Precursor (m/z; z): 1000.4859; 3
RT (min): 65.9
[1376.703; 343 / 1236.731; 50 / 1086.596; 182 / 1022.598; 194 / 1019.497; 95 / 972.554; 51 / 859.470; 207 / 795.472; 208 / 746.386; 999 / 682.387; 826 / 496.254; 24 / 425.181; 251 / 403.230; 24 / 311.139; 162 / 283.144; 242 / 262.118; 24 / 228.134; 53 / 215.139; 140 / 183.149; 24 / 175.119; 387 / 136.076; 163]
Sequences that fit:
* YFNVAGAGWDDLGDM(+15.99)ATLNLIPM(+15.99)VLDR (0.90)
Modified residues: oxidation on M15 and oxidation on M23; Precursor error: +5.1 ppm; Share of listed intensity explained: 90%; Observed mass: 2998.436 Da; Stretches of unproven order: Y1-F2, V4-L18, P22-V24, L25-D26
Annotation:
136.076: imm Y
175.119: y1
215.139: internal TL
228.134: internal LN
262.118: internal FN
283.144: a2
311.139: b2
403.230: y3
425.181: b3
682.387: y6-CH4SO
746.386: y6
795.472: y7-CH4SO
859.470: y7
972.554: y8
1022.598: y9-CH4SO
1086.596: y9
1236.731: y11-CH4SO

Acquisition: Proteins were cut into peptides with trypsin. The instrument was Q Exactive HF.